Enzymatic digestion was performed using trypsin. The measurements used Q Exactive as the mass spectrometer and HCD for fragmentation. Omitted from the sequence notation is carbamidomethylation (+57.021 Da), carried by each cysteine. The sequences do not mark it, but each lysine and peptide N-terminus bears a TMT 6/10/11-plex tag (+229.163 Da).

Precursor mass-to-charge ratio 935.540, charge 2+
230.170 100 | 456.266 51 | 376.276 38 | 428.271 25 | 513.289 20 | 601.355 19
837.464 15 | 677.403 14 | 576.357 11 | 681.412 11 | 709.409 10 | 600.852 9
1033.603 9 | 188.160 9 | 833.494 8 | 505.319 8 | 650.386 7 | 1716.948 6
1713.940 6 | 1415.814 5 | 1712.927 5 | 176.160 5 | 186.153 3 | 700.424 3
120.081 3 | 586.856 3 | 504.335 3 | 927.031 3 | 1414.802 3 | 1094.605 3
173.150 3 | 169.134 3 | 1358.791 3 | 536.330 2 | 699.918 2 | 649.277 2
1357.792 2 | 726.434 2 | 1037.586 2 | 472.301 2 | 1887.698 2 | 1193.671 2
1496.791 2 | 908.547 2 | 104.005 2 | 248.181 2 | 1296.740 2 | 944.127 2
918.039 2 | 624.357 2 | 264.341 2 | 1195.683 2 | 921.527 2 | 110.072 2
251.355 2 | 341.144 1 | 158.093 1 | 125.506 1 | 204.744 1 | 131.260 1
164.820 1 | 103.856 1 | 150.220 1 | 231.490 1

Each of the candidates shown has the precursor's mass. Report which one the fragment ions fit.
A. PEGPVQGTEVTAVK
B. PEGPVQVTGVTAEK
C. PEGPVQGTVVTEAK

Answer: B, PEGPVQVTGVTAEK. Number of matched b and y ions: 8 for A, 15 for B and 12 for C.

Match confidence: 0.99
Assigned peaks:
| m/z | ion |
|---|---|
| 230.170 | cleaved tag |
| 376.276 | y1 |
| 428.271 | a2 |
| 456.266 | b2 |
| 505.319 | y2 |
| 513.289 | b3 |
| 576.357 | y3 |
| 677.403 | y4 |
| 681.412 | a5 |
| 709.409 | b5 |
| 833.494 | y6 |
| 837.464 | b6 |
| 927.031 | p-NH3 2+ |
| 1033.603 | y8 |
| 1037.586 | b8 |
| 1094.605 | b9 |
| 1193.671 | b10 |
| 1357.792 | y11 |
| 1358.791 | y11 isotope |
| 1414.802 | y12 |